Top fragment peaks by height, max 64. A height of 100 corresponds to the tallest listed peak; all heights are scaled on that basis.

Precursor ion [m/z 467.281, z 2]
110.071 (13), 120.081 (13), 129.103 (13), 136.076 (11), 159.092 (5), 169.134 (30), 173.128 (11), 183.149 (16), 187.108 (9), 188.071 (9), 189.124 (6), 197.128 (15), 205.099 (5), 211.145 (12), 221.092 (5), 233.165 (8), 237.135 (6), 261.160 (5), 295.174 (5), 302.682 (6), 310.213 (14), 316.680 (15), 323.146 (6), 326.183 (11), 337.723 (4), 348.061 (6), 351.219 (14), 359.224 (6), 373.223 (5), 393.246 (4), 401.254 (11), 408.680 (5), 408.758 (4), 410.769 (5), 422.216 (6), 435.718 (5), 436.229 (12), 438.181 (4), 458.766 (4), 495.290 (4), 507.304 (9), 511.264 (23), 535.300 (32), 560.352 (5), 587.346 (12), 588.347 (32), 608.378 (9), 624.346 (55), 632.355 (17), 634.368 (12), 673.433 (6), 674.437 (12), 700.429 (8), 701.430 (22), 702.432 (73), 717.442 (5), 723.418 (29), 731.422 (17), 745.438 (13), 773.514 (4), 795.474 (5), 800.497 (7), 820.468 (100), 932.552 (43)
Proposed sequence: LPVLGQHVA (confidence 0.99)
PTMs: none
Calculated monoisotopic mass: 932.5444 Da
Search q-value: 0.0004
Taxon: Homo sapiens
Observed mass: 932.547 Da
Order taken from the database: G5-Q6, V8-A9
Fragment matches:
110.071 13 imm(H)
120.081 13 ?
129.103 13 ?
136.076 11 ?
159.092 5 ?
169.134 30 ?
173.128 11 ?
183.149 16 a2
187.108 9 ?
188.071 9 ?
189.124 6 y2
197.128 15 ?
205.099 5 ?
211.145 12 b2
221.092 5 ?
233.165 8 ?
237.135 6 ?
261.160 5 ?
295.174 5 ?
302.682 6 ?
310.213 14 b3
316.680 15 ?
323.146 6 int GQH
326.183 11 y3
337.723 4 ?
348.061 6 ?
351.219 14 ?
359.224 6 ?
373.223 5 b7(2+)
393.246 4 ?
401.254 11 ?
408.680 5 ?
408.758 4 ?
410.769 5 ?
422.216 6 int GQHV
435.718 5 ?
436.229 12 y4-H2O
438.181 4 ?
458.766 4 prec-NH3(2+)
495.290 4 int PVLGQ
507.304 9 ?
511.264 23 y5
535.300 32 ?
560.352 5 ?
587.346 12 ?
588.347 32 ?
608.378 9 b6
624.346 55 y6
632.355 17 int PVLGQH
634.368 12 ?
673.433 6 ?
674.437 12 ?
700.429 8 ?
701.430 22 ?
702.432 73 ?
717.442 5 a7
723.418 29 y7
731.422 17 ?
745.438 13 b7
773.514 4 ?
795.474 5 ?
800.497 7 ?
820.468 100 y8
932.552 43 ?

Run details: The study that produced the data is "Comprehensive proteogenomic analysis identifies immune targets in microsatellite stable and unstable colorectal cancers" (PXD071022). Taxonomy: Homo sapiens. Sample conditions: material: primary tumor tissue (colon); clinical group: colorectal adenocarcinoma; extract: HLA class I peptides (W6/32 immunoprecipitation). Digestion enzyme: none used. Acquisition was done on Orbitrap Ascend.